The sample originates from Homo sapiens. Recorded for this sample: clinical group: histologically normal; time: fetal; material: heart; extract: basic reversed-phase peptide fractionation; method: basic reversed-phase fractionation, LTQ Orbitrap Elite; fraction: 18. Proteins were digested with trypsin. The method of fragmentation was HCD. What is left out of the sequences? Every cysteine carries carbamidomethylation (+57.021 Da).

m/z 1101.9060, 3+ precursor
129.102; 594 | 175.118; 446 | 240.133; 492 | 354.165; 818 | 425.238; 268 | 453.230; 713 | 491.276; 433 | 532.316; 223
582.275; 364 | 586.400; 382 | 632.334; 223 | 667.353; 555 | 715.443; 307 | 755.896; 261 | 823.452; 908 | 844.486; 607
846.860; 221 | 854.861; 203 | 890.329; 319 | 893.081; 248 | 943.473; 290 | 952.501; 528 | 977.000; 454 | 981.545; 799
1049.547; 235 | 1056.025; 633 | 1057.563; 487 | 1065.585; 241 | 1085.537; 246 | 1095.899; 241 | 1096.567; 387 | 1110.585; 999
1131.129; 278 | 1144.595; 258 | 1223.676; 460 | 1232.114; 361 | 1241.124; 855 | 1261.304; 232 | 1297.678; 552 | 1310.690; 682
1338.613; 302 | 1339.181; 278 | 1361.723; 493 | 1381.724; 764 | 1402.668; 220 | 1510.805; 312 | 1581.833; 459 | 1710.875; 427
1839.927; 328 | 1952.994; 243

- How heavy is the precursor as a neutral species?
  Using (m/z − 1.00728) × 3, the mass is 3302.696 Da.

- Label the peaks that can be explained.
  175.118 is y1, 586.400 is y5, 715.443 is y6, 844.486 is y7, 981.545 is y8, 491.276 is y8++, 1110.585 is y9, 1223.676 is y10, 1310.690 is y11, 1381.724 is y12, 1510.805 is y13, 755.896 is y13++, 1581.833 is y14, 1710.875 is y15, 1839.927 is y16, 1952.994 is y17, 977.000 is y17++, 1056.025 is y19++, 1241.124 is y22++, 1297.678 is y23++, 1361.723 is y24++, 354.165 is b3, 453.230 is b4, 582.275 is b5, 823.452 is b7, 952.501 is b8, 1065.585 is b9, 1232.114 is y22-H2O++, 632.334 is b11-NH3++, 667.353 is b12-H2O++, 425.238 is a4, 1095.899 is prec-H2O+++

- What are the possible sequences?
  [Gln->pyro-Glu]-QLEVEKLELQSALEEAEASLEHEEGKILR 99%

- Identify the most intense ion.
  The m/z 1110.585 peak is y9, meaning the last 9 residues (EHEEGKILR), charge 1+.

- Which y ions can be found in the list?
  y1, y5, y6, y7, y8, y9, y10, y11, y12, y13, y14, y15, y16, y17, y19, y22, y23 and y24.